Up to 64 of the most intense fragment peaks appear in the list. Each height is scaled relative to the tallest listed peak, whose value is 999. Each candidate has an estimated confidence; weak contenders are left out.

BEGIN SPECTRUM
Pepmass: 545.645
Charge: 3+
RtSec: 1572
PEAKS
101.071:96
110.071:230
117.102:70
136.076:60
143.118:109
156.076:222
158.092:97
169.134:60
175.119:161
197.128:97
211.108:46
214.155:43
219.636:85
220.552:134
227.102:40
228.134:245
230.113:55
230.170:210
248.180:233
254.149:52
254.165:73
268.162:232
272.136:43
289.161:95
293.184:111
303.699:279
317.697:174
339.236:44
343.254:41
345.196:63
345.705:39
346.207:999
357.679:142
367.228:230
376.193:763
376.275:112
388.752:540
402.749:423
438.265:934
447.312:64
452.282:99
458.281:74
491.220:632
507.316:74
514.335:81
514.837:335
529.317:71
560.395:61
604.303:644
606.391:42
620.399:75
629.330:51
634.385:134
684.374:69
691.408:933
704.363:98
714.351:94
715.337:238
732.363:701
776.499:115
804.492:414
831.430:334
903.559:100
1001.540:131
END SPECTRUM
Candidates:
  (+229.16)-HAPVGIVQIDSGGR - 0.99
Elemental formula: C68[13C]4H120N21[15N]O21
Theoretical neutral mass: 1633.9103 Da
Backbone bonds with an ion: 12 of 13
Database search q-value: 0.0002
Order taken from the database: none
Peak labels: 175.12: y1 +R, 289.16: y3 +GG, 376.19: y4 +S, 491.22: y5 +D, 604.30: y6 +I, 732.36: y7 +Q, 831.43: y8 +V, 1001.54: y10 +GI, 367.23: b1 +(+229.16)-H, 438.27: b2 +A, 219.64: b2 2+, 268.16: b3 2+ +P, 634.39: b4 +V, 317.70: b4 2+, 691.41: b5 +G, 346.21: b5 2+, 804.49: b6 +I, 402.75: b6 2+, 903.56: b7 +V, 452.28: b7 2+, 158.09: y1-NH3, 272.14: y3-NH3, 714.35: y7-H2O, 715.34: y7-NH3, 357.68: y7-H2O 2+, 339.24: a1, 606.39: a4, 776.50: a6, 169.13: internal PV-CO, 197.13: internal PV, 228.13: internal VQ, 254.15: internal PVG, 101.07: immonium Q, 110.07: immonium H, 230.17: cleaved tag

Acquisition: The sample was prepared from Oceanidesulfovibrio marinus. Sample details: run type: fraction series; strain: CS1; material: cells. Proteins were digested with trypsin. How were the spectra acquired? On Q Exactive Plus, using HCD.